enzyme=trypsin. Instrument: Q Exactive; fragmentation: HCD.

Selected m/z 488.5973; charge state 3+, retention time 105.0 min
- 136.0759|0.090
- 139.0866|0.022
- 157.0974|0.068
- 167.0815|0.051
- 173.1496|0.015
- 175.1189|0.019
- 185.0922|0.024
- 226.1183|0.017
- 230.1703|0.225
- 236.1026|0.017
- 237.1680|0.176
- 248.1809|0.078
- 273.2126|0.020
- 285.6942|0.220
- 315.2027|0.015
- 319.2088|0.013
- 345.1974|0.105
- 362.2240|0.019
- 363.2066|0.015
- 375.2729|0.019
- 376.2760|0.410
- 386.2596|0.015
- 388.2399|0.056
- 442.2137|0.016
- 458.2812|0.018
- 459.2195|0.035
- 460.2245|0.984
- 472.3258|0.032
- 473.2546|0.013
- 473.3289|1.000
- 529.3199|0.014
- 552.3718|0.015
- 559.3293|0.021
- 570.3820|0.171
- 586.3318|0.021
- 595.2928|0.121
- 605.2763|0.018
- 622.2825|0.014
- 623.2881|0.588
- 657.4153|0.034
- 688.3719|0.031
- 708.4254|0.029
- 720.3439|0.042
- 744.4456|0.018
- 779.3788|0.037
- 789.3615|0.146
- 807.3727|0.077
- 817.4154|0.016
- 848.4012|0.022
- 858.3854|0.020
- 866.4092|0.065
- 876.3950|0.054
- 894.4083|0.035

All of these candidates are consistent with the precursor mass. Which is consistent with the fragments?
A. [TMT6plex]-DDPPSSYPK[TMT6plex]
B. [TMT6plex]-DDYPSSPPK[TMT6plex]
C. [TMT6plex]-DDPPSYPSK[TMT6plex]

Candidate B: [TMT6plex]-DDYPSSPPK[TMT6plex]. Matched b and y fragment ions: 5 for A, 13 for B and 3 for C.

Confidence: near certain
Assignments:
376.28 → y1
473.33 → y2
237.17 → y2++
570.38 → y3
285.69 → y3++
657.42 → y4
744.45 → y5
345.20 → b1
460.22 → b2
623.29 → b3
720.34 → b4
807.37 → b5
894.41 → b6
552.37 → y3-H2O
442.21 → b2-H2O
605.28 → b3-H2O
789.36 → b5-H2O
876.40 → b6-H2O
595.29 → a3
779.38 → a5
866.41 → a6
157.10 → internal-PS-CO
167.08 → internal-PS-H2O
185.09 → internal-PS
136.08 → Imm-Y
230.17 → cleaved tag